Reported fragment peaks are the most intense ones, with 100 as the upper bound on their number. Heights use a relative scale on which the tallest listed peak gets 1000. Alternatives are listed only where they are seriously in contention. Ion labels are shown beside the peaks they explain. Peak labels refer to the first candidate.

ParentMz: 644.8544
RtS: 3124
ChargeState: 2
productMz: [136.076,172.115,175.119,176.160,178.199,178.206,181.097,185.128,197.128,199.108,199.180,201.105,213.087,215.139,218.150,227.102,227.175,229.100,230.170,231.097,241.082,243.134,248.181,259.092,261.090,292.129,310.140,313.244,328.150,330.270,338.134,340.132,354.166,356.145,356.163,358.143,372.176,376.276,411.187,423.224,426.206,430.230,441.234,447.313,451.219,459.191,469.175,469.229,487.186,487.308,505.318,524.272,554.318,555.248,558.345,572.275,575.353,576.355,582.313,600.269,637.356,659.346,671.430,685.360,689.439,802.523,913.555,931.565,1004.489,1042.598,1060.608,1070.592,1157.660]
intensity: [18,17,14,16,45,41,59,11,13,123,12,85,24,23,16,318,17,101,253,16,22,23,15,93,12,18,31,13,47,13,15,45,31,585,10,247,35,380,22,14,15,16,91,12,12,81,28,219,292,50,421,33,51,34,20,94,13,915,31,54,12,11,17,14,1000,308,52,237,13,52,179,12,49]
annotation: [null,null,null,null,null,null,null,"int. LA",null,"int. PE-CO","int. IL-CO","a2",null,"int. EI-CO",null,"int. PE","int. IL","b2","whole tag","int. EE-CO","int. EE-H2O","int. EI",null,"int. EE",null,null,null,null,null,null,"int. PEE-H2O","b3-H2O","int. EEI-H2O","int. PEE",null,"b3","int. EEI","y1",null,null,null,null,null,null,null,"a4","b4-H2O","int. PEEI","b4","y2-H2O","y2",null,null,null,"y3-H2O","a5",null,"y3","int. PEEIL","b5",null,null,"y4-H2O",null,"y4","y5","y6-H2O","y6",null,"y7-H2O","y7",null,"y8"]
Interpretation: MPEEILAEK(tmt)
Chance of being right: 0.99
Modified residues: a TMT 6/10/11-plex tag on K9 | Formula: C54[13C]4H98N11[15N]O18S | Theoretical neutral mass: 1287.6947 Da | Error: -0.4 ppm | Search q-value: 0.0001 | Source protein: Carboxylesterase 1E (Ces1e, Q64176) | Location: 331-339 | Protein's organism: Mus musculus | Precursor neutral mass: 1287.694 Da

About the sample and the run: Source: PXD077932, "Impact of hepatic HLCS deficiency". Taxon: Mus musculus. Sample details: run type: fraction series; material: liver; genotype: Hlcs floxed; time: 24 h fasted; tmt mix: eGFP-injected control and iCre-injected Hlcs liver knockout; fraction: 10. Peptides were generated by digestion with trypsin. Fragment spectra were generated by HCD and measured on Orbitrap Fusion Lumos.